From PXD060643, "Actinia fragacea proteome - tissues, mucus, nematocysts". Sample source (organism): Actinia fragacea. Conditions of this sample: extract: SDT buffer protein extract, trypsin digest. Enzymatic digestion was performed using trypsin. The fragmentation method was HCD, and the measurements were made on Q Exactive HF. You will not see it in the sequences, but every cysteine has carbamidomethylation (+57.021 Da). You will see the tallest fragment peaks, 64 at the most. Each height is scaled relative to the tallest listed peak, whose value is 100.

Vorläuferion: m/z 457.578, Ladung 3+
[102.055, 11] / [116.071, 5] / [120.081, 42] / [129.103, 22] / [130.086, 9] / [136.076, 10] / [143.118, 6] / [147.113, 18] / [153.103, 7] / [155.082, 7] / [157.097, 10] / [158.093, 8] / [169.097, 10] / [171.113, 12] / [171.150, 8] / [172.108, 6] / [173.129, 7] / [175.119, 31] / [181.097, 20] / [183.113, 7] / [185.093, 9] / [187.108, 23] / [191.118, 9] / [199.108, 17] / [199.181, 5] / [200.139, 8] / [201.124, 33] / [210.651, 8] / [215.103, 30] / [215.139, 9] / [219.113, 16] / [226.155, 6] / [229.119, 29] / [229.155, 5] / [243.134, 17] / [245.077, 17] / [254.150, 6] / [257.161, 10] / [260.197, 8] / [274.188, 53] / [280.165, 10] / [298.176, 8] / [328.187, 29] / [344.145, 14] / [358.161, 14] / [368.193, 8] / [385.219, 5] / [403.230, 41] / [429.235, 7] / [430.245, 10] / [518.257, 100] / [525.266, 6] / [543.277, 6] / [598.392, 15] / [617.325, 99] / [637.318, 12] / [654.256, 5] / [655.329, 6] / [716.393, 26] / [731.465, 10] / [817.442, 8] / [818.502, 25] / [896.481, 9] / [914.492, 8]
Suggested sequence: VDLEPTVVDEVR
Estimated confidence: 99%
Not ruled out: none in contention
Modifications: none; Formula: C59H99N15O22; Backbone bonds with an ion: 10 of 11; Measured neutral mass: 1369.712 Da; Termini: one end was not made by the enzyme; Residues whose order the peaks leave open: V1-D2
Explained peaks:
imm(E) 102.06
y1-NH3 158.09
internal PT-CO 171.11
internal TV-CO 173.13
y1 175.12
internal PT-H2O 181.10
internal TV-H2O 183.11
a2 187.11
internal PT 199.11
internal TV 201.12
b2 215.10
internal LE-CO 215.14
internal DL 229.12
internal LE 243.13
internal DE 245.08
y2-NH3 257.16
y2 274.19
internal PTV-H2O 280.17
internal PTV 298.18
b3 328.19
internal VDE 344.15
internal DLE 358.16
y3-H2O 385.22
y3 403.23
y4 518.26
y5 617.33
b6-H2O 637.32
b6 655.33
y6 716.39
y7 817.44
y8-H2O 896.48
y8 914.49